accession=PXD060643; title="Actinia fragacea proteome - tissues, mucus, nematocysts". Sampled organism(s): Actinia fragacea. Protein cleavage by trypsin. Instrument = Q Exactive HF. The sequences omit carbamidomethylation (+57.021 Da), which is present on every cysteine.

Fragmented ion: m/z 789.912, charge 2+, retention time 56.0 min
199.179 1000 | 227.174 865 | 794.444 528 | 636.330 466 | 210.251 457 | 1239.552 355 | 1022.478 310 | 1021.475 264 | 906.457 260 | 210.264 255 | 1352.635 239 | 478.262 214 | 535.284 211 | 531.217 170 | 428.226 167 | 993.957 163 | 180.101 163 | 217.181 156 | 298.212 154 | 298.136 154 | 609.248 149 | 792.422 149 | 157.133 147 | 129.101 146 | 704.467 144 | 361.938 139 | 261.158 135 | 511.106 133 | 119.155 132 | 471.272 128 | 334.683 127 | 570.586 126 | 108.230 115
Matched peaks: 478.262 [y4], 535.284 [y5 +G], 636.330 [y6 +T], 792.422 [y8 +GV], 906.457 [y9 +N], 1239.552 [y12 +DSM], 1352.635 [y13 +L], 227.174 [b2 +LL], 129.101 [y1-H2O], 199.179 [a2]
Likeliest peptide: LLLDSMNGVTGPYAK, firm, 99%
Calculated mass: 1577.8123 Da | Bond coverage: 7 of 14 | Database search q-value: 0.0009 | Measured neutral mass: 1577.809 Da | Order not shown by the fragments: D4-M6, G8-V9, P12-K15